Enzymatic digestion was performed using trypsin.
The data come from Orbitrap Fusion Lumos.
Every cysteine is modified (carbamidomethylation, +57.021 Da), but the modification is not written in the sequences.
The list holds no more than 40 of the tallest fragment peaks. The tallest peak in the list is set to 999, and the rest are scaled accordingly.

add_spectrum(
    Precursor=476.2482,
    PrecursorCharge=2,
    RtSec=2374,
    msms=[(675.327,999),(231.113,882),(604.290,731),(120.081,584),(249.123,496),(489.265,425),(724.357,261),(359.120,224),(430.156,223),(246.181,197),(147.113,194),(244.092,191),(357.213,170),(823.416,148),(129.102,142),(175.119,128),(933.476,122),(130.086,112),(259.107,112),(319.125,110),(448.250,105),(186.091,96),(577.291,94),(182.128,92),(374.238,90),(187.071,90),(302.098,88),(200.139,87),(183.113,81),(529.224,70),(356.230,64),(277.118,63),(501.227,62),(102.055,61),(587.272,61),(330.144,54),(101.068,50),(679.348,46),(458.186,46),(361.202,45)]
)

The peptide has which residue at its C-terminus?
Arginine, written R.

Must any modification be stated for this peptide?
No modifications to list.

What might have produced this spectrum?
QVFETATR (almost certain, 99%)

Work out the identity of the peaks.
102.06: immonium E
120.08: immonium F
175.12: y_1
200.14: a_2
448.25: y_4
577.29: y_5
587.27: b_5-H2O
724.36: y_6
823.42: y_7
Probably mixed in: EFADDQVK, 2+, precursor 476.22. Ions: y_1 147.11, y_2 246.18, b_2 277.12, y_3 374.24, y_4 489.27, y_5 604.29, y_6 675.33